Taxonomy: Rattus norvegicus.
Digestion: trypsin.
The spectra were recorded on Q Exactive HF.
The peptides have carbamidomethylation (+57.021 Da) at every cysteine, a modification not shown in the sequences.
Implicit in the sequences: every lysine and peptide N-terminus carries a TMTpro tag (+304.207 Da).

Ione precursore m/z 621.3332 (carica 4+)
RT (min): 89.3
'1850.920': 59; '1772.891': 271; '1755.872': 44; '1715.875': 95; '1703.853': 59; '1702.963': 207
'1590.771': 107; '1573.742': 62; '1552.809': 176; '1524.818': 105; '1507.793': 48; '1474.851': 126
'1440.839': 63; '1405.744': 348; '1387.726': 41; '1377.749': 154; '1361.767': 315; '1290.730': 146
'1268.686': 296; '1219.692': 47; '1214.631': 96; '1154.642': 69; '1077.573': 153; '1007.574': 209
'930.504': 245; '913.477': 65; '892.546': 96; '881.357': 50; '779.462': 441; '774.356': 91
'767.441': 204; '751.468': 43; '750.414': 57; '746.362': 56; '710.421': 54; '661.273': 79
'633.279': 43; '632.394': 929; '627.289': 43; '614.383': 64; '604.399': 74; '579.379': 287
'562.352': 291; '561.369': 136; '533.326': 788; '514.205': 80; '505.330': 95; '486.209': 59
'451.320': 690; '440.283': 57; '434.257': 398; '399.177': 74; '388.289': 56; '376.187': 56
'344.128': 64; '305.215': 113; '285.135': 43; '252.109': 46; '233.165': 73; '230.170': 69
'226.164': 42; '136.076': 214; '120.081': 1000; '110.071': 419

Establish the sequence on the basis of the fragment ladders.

For the precursor at m/z 621.3332 in charge state 4+, the neutral mass is 2481.304 Da.

The y-ion series, read from the C-terminus, with a start of 19.018 (water plus a proton):
y1 451.320: +432.302 = K(+304.21)
y2 579.379: +128.059 = Q
y3 710.421: +131.042 = M
y4 767.441: +57.020 = G
y5 930.504: +163.063 = Y
y6 1077.573: +147.069 = F
y7 1214.631: +137.058 = H
y? 1590.771: +376.140 = an unresolved gap
y? 1703.853: +113.082 = L/I
y? 1850.920: +147.067 = F
Subtract the last y ion from the whole peptide (MH+): 631.39 = an unresolved gap

For the b series, read from the N-terminus and start from a proton (1.007):
b1 434.257: +433.250 = E with the terminal +304.21
b2 533.326: +99.069 = V
b3 632.394: +99.068 = V
b4 779.462: +147.068 = F
b5 892.546: +113.084 = L/I
b6 1007.574: +115.028 = D
b7 1154.642: +147.068 = F
b8 1268.686: +114.044 = N
b9 1405.744: +137.058 = H
b10 1552.809: +147.065 = F
b11 1715.875: +163.066 = Y
b12 1772.891: +57.016 = G
From the final b ion to the whole peptide (MH+ minus water): 691.41 = an unresolved gap

The peptide matched here is EVVFLDFNHFYGMQK; its mass is calculated as 2481.301 Da. Note that the steps do not separate L from I.

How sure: confident, 99%
Fragment annotation: H immonium 110.071, F immonium 120.081, Y immonium 136.076, y1++ 226.164, internal NH 252.109, internal HF 285.135, whole tag 305.215, internal FLD 376.187, internal FNH 399.177, b1+ 434.257, y1+ 451.320, a2+ 505.330, internal DFNH 514.205, b2+ 533.326, y2-H2O+ 561.369, y2-NH3+ 562.352, y2+ 579.379, a3+ 604.399, b3-H2O+ 614.383, b3+ 632.394, y3+ 710.421, y4-NH3+ 750.414, a4+ 751.468, y4+ 767.441, b4+ 779.462, b5+ 892.546, y5-NH3+ 913.477, y5+ 930.504, b6+ 1007.574, y6+ 1077.573, b7+ 1154.642, y7+ 1214.631, b8+ 1268.686, a9+ 1377.749, b9-H2O+ 1387.726, b9+ 1405.744, a10+ 1524.818, b10+ 1552.809, y10-NH3+ 1573.742, y10+ 1590.771, y11+ 1703.853, b11+ 1715.875, b12-NH3+ 1755.872, b12+ 1772.891, y12+ 1850.920